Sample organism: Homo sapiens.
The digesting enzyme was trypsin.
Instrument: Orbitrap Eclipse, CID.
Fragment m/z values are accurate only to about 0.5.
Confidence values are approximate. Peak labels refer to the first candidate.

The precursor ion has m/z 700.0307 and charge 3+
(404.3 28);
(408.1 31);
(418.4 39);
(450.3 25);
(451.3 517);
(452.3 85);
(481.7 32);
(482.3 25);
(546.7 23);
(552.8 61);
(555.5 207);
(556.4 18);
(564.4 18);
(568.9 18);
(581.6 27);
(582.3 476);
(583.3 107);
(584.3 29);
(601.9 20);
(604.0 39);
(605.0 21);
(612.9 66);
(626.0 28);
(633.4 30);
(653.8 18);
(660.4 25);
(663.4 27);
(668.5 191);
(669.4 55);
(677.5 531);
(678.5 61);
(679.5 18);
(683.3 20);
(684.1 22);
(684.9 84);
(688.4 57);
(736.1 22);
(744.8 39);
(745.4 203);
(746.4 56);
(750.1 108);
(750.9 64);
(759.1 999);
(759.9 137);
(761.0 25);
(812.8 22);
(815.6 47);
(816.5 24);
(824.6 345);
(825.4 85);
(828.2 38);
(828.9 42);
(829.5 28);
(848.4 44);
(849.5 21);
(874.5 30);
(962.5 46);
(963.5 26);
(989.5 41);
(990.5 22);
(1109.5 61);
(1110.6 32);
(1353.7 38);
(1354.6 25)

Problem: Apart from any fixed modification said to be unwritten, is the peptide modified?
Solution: Modified: yes (a TMTpro tag on the N-terminus and a TMTpro tag on K12).

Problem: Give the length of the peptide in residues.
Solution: 12 residues long.

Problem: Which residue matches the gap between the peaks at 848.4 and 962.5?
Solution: Gap 114.1: asparagine (N), residue mass 114.0.

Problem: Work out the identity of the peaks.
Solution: 418.4 = b1+; 451.3 = y1+; 452.3 = y1+ M+1; 555.5 = b7++; 564.4 = y2-H2O+; 582.3 = y2+; 583.3 = y2+ M+1; 612.9 = b8++; 626.0 = y7++; 633.4 = b3+; 668.5 = b9-H2O++; 677.5 = b9++; 745.4 = y3+; 746.4 = y3+ M+1; 750.1 = b10-H2O++; 759.1 = b10++; 824.6 = b11++; 848.4 = b5+; 849.5 = b5+ M+1; 874.5 = y4+; 962.5 = b6+; 963.5 = b6+ M+1; 989.5 = y5+; 990.5 = y5+ M+1; 1109.5 = b7+; 1110.6 = b7+ M+1; 1353.7 = b9+; 1354.6 = b9+ M+1

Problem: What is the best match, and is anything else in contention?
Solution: (tmtpro)-LTNSQNFDEYMK(tmtpro) 99%

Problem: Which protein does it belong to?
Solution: Fatty acid-binding protein, brain (FABP7, O15540), residues 11 to 22.

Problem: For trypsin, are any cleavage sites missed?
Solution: It has none.

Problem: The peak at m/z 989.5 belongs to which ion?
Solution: The signal at m/z 989.5 corresponds to y5+, namely the last 5 residues (DEYMK), charge 1+.